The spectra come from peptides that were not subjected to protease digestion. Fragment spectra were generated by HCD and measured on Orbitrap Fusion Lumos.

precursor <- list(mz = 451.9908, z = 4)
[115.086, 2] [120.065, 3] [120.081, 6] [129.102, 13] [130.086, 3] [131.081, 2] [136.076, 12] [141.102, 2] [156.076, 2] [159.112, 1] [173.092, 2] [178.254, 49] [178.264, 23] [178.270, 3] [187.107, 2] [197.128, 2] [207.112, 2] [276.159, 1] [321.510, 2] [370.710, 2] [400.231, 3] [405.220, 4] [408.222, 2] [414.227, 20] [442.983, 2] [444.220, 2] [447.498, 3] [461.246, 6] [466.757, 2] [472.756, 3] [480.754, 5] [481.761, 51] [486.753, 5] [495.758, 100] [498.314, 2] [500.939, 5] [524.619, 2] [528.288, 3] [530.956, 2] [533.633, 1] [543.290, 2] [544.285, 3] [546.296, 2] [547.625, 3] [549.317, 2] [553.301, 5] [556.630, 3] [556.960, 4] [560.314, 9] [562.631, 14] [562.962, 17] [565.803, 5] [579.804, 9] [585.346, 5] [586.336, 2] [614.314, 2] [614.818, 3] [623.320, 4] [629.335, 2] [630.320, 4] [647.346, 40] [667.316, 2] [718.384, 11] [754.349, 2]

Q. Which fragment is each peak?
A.
- 495.76: b9^2+
- 647.35: y6
- 414.23: b8^2+
- 562.96: b16^3+ isotope
- 562.63: b16^3+
- 136.08: imm(Y)
- 718.38: y7
- 579.80: b11^2+
- 560.31: y5
- 461.25: y4
- 486.75: b9-H2O^2+
- 500.94: b14^3+
- 405.22: b8-H2O^2+
- 623.32: b12^2+
- 630.32: y6-NH3
- 544.29: b10^2+
- 120.07: y1
- 614.82: b12-H2O^2+ isotope
- 524.62: b15^3+
- 187.11: internal-VS
- 543.29: y5-NH3
- 408.22: y8^2+
- 614.31: b12-H2O^2+
- 629.34: y6-H2O
- 370.71: b7^2+
- 173.09: a2
- 444.22: y4-NH3
- 159.11: internal-VS-CO

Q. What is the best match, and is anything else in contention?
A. AERGRAVSYPASVRANT (0.99)

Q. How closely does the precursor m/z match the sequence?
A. m/z calculated: 451.9908. Resulting error: +0.1 ppm.

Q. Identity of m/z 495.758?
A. The peak at m/z 495.758 comes from b9^2+, that is, the first 9 residues (AERGRAVSY), charge 2+.

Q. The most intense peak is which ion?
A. Ion: b9^2+. m/z: 495.758. Corresponds to the first 9 residues (AERGRAVSY), charge 2+.